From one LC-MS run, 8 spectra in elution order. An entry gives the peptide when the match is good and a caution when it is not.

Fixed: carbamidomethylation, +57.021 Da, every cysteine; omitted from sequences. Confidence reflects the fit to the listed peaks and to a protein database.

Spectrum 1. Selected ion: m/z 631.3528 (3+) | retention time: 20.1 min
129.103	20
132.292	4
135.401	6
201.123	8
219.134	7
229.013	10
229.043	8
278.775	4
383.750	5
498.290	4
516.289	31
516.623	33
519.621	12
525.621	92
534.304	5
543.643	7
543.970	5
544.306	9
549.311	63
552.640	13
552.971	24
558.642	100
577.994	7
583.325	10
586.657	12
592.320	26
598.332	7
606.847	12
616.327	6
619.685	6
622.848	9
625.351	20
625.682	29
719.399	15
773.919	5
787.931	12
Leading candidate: KRAVAREESGKPGAHVTV, 90%
Explained intensity: 19%
Peak assignments: y(2)-H2O 201.123; y(2) 219.134; y(6) 583.325; b(11)-NH3++ 598.332; b(11)++ 606.847; precursor-H2O+++ 625.351; precursor-NH3+++ 625.682; b(14)++ 719.399; b(15)++ 787.931

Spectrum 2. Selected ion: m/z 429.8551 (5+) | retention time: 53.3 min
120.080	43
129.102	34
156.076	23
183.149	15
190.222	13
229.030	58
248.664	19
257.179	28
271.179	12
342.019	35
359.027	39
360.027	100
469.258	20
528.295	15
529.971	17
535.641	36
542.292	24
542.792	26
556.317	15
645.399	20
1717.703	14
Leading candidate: KKNGIPLELRTVDLVKGQH, 60%; or something unlisted, 40%
Peak assignments: b(2)++ 129.102; y(1) 156.076; b(5)++ 271.179; y(14)+++ 535.641

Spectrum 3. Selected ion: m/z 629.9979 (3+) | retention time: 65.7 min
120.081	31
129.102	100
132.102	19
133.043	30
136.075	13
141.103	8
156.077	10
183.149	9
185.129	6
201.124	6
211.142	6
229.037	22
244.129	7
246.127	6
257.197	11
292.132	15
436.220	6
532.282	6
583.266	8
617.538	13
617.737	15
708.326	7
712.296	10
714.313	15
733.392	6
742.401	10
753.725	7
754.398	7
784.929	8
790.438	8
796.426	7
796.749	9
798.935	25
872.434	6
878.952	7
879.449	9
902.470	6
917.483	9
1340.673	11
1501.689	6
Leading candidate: KKPITDDDVDRISLCL, 90%
Explained intensity: 43%
Peak assignments: b(2)++ 129.102; y(1) 132.102; imm. C(cam) 133.043; b(2) 257.197; y(2) 292.132; b(13)-H2O++ 733.392; b(14)++ 798.935; b(15)++ 878.952; b(15)++ M+1 879.449

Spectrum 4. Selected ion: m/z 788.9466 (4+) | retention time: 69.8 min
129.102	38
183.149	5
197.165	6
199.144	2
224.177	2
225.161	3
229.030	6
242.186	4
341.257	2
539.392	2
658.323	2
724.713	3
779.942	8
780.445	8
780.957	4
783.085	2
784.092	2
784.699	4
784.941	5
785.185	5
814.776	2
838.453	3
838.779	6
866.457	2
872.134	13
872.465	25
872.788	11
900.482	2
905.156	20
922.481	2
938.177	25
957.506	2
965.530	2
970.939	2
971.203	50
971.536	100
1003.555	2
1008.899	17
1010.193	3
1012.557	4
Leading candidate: KIVVVTAGVRQQEGESRLNLVQRNVNVF, 90%
Explained intensity: 71%
Peak assignments: b(2)-H2O 224.177; b(2)-NH3 225.161; b(2) 242.186; b(3) 341.257; b(5) 539.392; y(13)++ 779.942; y(13)++ M+1 780.445; precursor-NH3++++ 784.699; y(21)+++ 814.776; y(22)+++ 838.453; y(23)+++ 872.134; y(23)+++ M+1 872.465; y(24)+++ 905.156; y(25)+++ 938.177; y(26)+++ 971.203; y(26)+++ M+1 971.536; y(27)+++ 1008.899

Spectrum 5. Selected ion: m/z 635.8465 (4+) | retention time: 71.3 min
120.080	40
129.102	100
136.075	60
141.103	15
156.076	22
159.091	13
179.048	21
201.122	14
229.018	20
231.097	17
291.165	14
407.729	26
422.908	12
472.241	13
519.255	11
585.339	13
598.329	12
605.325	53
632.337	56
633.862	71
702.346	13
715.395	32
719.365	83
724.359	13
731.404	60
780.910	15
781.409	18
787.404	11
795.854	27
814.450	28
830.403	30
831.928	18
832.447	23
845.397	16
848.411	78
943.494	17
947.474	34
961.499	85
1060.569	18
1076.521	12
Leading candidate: KHIVLSGGSTMYPGLPSRLEREL, 60%; or something unlisted, 40%
Peak assignments: imm. Y 136.075; y(11)+++ 422.908; y(10)++ 585.339; y(11)++ 633.862; y(12)++ 715.395; y(13)++ 780.910; y(13)++ M+1 781.409
Likely co-fragmented peptide: KGADFLVTEVENGGSLGSK, 3+, precursor 636.66. Ions: y(3) 291.165; b(5) 519.255; y(7) 605.325; b(6) 632.337; y(8) 719.365; b(7) 731.404; y(9) 848.411; y(10) 947.474; b(9) 961.499; b(10) 1060.569; y(11) 1076.521

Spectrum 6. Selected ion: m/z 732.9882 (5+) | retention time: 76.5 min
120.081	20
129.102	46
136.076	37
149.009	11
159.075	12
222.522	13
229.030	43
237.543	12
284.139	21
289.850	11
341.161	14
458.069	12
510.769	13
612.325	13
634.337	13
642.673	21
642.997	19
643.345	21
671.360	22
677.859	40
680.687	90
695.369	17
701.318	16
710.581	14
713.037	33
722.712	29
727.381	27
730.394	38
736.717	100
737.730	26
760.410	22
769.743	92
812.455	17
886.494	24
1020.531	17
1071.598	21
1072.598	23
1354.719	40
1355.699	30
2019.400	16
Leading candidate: KQRIEISRRGNAGDCLANPAVPWGQGVEIERAL, 60%; or something unlisted, 40%
Peak assignments: b(2)-H2O++ 120.081; int(PW) 284.139; int(PWG) 341.161; b(17)+++ 642.673; y(12)++ 677.859; b(18)+++ 680.687; b(19)+++ 713.037; y(13)++ 727.381; b(20)+++ 736.717; b(21)+++ 769.743; y(7)-NH3 812.455; y(8) 886.494; b(18)++ 1020.531; y(10) 1071.598; y(10) M+1 1072.598; y(12) 1354.719

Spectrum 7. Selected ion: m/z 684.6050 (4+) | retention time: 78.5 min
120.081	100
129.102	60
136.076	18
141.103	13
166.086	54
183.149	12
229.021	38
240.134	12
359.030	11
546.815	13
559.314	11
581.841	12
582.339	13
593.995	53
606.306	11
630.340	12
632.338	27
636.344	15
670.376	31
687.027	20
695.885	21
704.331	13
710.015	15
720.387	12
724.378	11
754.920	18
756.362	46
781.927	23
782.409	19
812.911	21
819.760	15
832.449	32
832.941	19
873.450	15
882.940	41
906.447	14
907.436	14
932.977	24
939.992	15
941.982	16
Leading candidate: KLGHASDRIIALDGDTKNSTFSEIF, 90%
Explained intensity: 30%
Peak assignments: imm. F 120.081; b(3)-H2O++ 141.103; y(1) 166.086; b(11)++ 581.841; b(11)++ M+1 582.339; b(13)++ 695.885; b(15)++ 781.927; b(23)+++ 819.760; b(16)++ 832.449

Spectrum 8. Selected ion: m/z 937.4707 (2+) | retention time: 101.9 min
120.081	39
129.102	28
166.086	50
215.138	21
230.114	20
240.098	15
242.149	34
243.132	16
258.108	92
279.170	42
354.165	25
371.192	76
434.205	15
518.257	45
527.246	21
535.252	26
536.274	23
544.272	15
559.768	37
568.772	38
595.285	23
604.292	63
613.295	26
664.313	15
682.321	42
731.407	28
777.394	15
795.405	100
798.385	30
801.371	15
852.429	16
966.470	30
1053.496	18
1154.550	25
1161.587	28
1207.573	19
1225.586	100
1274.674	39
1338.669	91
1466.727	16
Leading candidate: KMSSTFIGNSTAIQELF, 45%; or KM[+15.9949]SATFIGNSTAIQELF, 30%; or KM[+15.9949]ASTFIGNSTAIQELF, 15%
More than one peptide fits the precursor and some of the fragments.
Peak assignments (first sequence): imm. F 120.081; y(1) 166.086; int(EL-CO) 215.138; int(QE-CO) 230.114; int(QE-H2O) 240.098; int(IQ) 242.149; int(EL) 243.132; int(QE) 258.108; y(2) 279.170; int(IQE) 371.192; b(4) 434.205; y(4)-H2O 518.257; b(5) 535.252; y(4) 536.274; b(11)-H2O++ 568.772; b(12)-H2O++ 604.292; b(12)++ 613.295; b(6)-H2O 664.313; b(6) 682.321; b(7)-H2O 777.394; b(7) 795.405; b(15)++ 798.385; b(8) 852.429; b(9) 966.470; b(10) 1053.496; b(11) 1154.550; b(12)-H2O 1207.573; b(12) 1225.586; b(13) 1338.669; b(14) 1466.727

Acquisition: The analysed material came from Homo sapiens. Sarkosyl-insoluble pellets from frontal cortex of Alzheimer's disease brains were analysed by quantitative proteomics to measure amyloid-beta and tau peptides and their modifications. All runs are from AD brains; there is no control group. Sample details: material: frontal cortex; clinical group: Alzheimer's disease. Protease: Lys-N. The spectra come from Orbitrap Eclipse, and fragmentation was by HCD.